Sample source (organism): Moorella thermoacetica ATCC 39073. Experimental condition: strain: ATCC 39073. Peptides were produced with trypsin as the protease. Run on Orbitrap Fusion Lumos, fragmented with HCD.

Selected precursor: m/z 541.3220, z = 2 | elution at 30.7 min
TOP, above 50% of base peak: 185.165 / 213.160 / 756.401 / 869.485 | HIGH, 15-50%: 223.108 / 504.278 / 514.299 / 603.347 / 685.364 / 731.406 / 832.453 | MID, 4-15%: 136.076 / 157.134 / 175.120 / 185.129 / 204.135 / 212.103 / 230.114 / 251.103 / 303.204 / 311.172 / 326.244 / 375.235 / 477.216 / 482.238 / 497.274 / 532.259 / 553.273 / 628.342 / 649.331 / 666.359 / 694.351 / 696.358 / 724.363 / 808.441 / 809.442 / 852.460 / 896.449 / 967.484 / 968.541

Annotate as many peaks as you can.
y2 +GK = 204.135, y3 +V = 303.204, y5 +PN = 514.299, y6 +N = 628.342, y7 +G = 685.364, y8 +A = 756.401, y9 +L = 869.485, b2 +IV = 213.160, b3 +L = 326.244, y5-17 = 497.274, y9-17 = 852.460, a2 = 185.165, int(LA-28) = 157.134, int(LA) = 185.129, int(NP) = 212.103, int(PNV) = 311.172

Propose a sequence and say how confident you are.
  IVLAGNPNVGK [99%]
Probable co-eluting peptide: SYTQVEISR, 2+, precursor 541.78. Ions: y1 = 175.120, b2 = 251.103, y3 = 375.235, y4 = 504.278, y5 = 603.347, y6 = 731.406, y7 = 832.453